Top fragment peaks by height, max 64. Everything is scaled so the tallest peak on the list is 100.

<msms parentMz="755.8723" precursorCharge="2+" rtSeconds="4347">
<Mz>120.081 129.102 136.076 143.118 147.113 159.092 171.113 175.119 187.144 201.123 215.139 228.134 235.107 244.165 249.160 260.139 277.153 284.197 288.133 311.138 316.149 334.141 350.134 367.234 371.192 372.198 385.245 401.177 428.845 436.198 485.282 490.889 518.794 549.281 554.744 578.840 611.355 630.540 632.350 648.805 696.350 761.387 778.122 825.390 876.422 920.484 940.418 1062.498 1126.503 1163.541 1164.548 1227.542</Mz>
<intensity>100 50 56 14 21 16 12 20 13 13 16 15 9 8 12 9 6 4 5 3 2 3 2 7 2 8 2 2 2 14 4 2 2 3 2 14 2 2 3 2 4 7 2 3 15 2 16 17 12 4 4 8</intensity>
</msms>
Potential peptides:
* LGITWDEFIGM[+15.9949]GR, probability 99%
Modified residues: oxidation on M11 | Molecular formula: C68H103N17O20S | Theoretical neutral mass: 1509.7286 Da | Error: +1.0 ppm | Explained intensity: 58% | Cleavages seen: 9 of 12 | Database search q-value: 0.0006 | Neutral mass: 1509.730 Da
Assignments: 120.081: imm F, 175.119: y1, 1062.498: y9-64, 215.139: IT internal, 159.092: imm W, 940.418: y8, 876.422: y8-64, 143.118: a2, 436.198: y4, 187.144: IT-28 internal, 171.113: b2, 1126.503: y9, 260.139: TW-28 internal, 372.198: y4-64, 1227.542: y10, 367.234: b4-18, 288.133: TW internal, 696.350: y6, 284.197: b3, 485.282: y5-64, 1164.548: y10-64 isotope, 1163.541: y10-64, 549.281: y5, 825.390: y7, 632.350: y6-64, 385.245: b4, 554.744: y9-18^2

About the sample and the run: The peptides come from proteins digested with trypsin. Acquisition was done on Q Exactive HF.